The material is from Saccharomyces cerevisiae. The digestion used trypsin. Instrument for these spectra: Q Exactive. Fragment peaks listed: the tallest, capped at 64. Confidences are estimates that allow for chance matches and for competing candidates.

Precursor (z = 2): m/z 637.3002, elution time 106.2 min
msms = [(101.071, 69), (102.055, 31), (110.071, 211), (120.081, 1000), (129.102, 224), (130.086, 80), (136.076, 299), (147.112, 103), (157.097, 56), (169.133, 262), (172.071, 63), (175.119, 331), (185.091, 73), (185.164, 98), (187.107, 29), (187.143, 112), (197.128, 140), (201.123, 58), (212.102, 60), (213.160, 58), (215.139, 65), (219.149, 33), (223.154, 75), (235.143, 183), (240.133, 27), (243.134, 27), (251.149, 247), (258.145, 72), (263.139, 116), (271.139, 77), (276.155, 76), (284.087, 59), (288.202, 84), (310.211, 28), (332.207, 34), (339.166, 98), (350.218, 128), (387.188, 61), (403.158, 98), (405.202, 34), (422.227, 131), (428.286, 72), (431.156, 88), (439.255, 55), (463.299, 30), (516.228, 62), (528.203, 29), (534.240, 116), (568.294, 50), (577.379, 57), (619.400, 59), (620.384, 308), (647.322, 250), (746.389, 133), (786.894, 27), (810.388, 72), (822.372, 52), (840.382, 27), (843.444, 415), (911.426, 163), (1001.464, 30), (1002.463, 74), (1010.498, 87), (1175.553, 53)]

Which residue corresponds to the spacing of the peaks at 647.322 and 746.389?
Peak-to-peak difference 99.067; matches valine (V), residue mass 99.068.

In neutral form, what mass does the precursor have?
Neutral mass: 1272.586 Da; formula: (m/z − 1.00728) × 2.

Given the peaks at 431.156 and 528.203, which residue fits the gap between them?
The spacing comes out at 97.047. That corresponds to proline (P), residue mass 97.053.

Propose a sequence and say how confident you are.
[Gln->pyro-Glu]-QGDFPVIEEEK
ID confidence: very strong
Other candidates: none found

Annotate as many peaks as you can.
immonium F = 120.081, y7 = 843.444, y5 = 647.322, y1-H2O = 129.102, y6 = 746.389, y7++ = 422.227, y4 = 534.240, y1 = 147.112, a4 = 403.158, b4 = 431.156, y1-NH3 = 130.086, y2 = 276.155, y2-H2O = 258.145, immonium Q = 101.071, y4-H2O = 516.228, y3-H2O = 387.188, b3 = 284.087, int(PVIE) = 439.255, int(PVIEE) = 568.294, y3 = 405.202, immonium E = 102.055, b5 = 528.203, int(PVI) = 310.211

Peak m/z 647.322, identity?
The peak at m/z 647.322 is the ion y5, which here means the last 5 residues (IEEEK), charge 1+.

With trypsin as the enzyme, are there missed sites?
Count: 0.

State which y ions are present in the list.
y1, y2, y3, y4, y5, y6 and y7.